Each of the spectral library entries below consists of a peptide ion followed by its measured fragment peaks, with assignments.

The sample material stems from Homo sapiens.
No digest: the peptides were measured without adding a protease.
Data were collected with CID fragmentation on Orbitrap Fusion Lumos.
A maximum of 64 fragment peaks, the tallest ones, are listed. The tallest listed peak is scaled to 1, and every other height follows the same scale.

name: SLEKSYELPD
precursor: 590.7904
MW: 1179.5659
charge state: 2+
| m/e | relative abundance | assignment |
| ---: | ---: | ---: |
| 178.255 | 0.43 |  |
| 231.084 | 0.01 |  |
| 231.097 | 0.36 | y2 |
| 303.010 | 0.01 |  |
| 344.180 | 0.10 | y3 |
| 369.089 | 0.01 |  |
| 402.143 | 0.01 |  |
| 465.265 | 0.01 |  |
| 499.833 | 0.01 |  |
| 500.771 | 0.01 |  |
| 515.264 | 0.01 | b9-H2O^2+ |
| 524.270 | 0.07 | b9^2+ |
| 537.249 | 0.01 |  |
| 545.289 | 0.01 | b5 |
| 568.778 | 0.01 |  |
| 572.526 | 0.01 |  |
| 572.880 | 0.01 |  |
| 572.929 | 0.01 |  |
| 573.011 | 0.01 |  |
| 573.067 | 0.02 |  |
| 573.240 | 0.01 |  |
| 573.283 | 0.01 |  |
| 573.754 | 0.01 |  |
| 573.848 | 0.01 |  |
| 575.628 | 0.02 |  |
| 612.969 | 0.01 |  |
| 708.354 | 0.04 | b6 |
| 723.320 | 0.02 | y6 |
| 750.369 | 0.01 |  |
| 837.396 | 0.16 | b7 |
| 851.409 | 0.01 | y7 |
| 906.424 | 0.01 |  |
| 950.481 | 1.00 | b8 |
| 980.453 | 0.07 | y8 |
| 999.271 | 0.01 |  |
END
Certainty: 99%

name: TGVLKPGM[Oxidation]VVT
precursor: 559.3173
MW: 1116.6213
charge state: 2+
| m/e | relative abundance | assignment |
| ---: | ---: | ---: |
| 150.237 | 0.02 |  |
| 150.294 | 0.02 |  |
| 151.074 | 0.17 |  |
| 153.843 | 0.02 |  |
| 160.162 | 0.02 |  |
| 178.255 | 1.00 |  |
| 181.998 | 0.02 |  |
| 182.627 | 0.02 |  |
| 193.002 | 0.02 |  |
| 194.864 | 0.02 |  |
| 195.772 | 0.02 |  |
| 218.498 | 0.02 |  |
| 219.134 | 0.02 | y2 |
| 233.723 | 0.03 |  |
| 246.363 | 0.03 |  |
| 258.144 | 0.10 | b3 |
| 294.318 | 0.02 |  |
| 300.155 | 0.09 |  |
| 311.142 | 0.02 |  |
| 341.180 | 0.03 |  |
| 357.231 | 0.03 |  |
| 371.228 | 0.15 | b4 |
| 386.206 | 0.02 |  |
| 450.253 | 0.13 | b9^2+ |
| 480.281 | 0.02 | y9^2+ |
| 485.789 | 0.23 |  |
| 490.783 | 0.03 | b10-H2O^2+ |
| 499.324 | 0.17 | b5 |
| 499.789 | 0.33 | b10^2+ |
| 500.253 | 0.05 | int(PGM[Oxidation]VV) |
| 501.646 | 0.03 |  |
| 505.919 | 0.03 |  |
| 527.208 | 0.03 |  |
| 537.642 | 0.03 |  |
| 537.890 | 0.04 |  |
| 538.083 | 0.03 |  |
| 538.239 | 0.03 |  |
| 541.221 | 0.04 |  |
| 541.295 | 0.04 |  |
| 541.732 | 0.04 |  |
| 541.882 | 0.03 |  |
| 542.283 | 0.04 |  |
| 598.397 | 0.03 |  |
| 612.444 | 0.04 |  |
| 619.310 | 0.21 | y6 |
| 622.814 | 0.03 |  |
| 628.348 | 0.15 |  |
| 679.990 | 0.04 |  |
| 708.666 | 0.05 |  |
| 713.715 | 0.03 |  |
| 747.404 | 0.19 | y7 |
| 800.435 | 0.03 | b8 |
| 860.490 | 0.13 | y8 |
| 870.471 | 0.10 |  |
| 899.503 | 0.15 | b9 |
| 1124.210 | 0.03 |  |
END
Certainty: 95%